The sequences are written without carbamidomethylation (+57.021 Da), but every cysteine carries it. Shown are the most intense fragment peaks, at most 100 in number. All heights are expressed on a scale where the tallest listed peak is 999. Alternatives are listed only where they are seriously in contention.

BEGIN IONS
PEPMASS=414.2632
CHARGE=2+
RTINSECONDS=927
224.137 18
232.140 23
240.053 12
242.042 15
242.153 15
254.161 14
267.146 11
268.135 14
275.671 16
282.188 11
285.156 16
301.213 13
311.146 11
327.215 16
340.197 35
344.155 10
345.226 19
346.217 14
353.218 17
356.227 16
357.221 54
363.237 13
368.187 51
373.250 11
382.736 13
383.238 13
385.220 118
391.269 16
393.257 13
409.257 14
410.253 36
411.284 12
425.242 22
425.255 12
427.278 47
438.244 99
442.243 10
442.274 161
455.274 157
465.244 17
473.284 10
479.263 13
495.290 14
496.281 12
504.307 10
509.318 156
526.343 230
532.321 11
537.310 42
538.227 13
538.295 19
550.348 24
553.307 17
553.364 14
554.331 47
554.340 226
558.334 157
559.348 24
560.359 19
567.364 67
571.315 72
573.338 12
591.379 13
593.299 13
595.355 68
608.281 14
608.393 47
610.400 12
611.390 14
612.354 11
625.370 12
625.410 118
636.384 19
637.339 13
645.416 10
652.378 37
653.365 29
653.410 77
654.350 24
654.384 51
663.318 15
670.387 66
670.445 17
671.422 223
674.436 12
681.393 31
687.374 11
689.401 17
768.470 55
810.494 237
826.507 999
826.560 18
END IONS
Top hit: RLGQVVR [firm, 99%]
Mods: none; Molecular formula: C35H66N14O9; Theoretical neutral mass: 826.5137 Da; Error: -2.3 ppm; Observed mass: 826.512 Da; Stretches of unproven order: none
Peak labels: 285.156 = int(GQV), 327.215 = b_3, 356.227 = y_3-NH3, 427.278 = a_4, 438.244 = b_4-NH3, 455.274 = b_4, 526.343 = a_5, 537.310 = b_5-NH3, 554.340 = b_5, 558.334 = y_5, 625.410 = a_6, 636.384 = b_6-NH3, 653.410 = b_6, 671.422 = y_6
Apparently also in the isolation window: RPDLVAR, charge 2, m/z 413.75; its peaks: 254.161 = b_2, 345.226 = y_3, 573.338 = y_5, 652.378 = b_6, 670.387 = y_6

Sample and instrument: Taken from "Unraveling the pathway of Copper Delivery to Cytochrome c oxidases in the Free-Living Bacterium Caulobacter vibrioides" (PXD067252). Sample species: Caulobacter vibrioides NA1000. Experimental condition: strain: NA1000; material: whole cells. enzyme=trypsin. Which instrument? timsTOF Pro.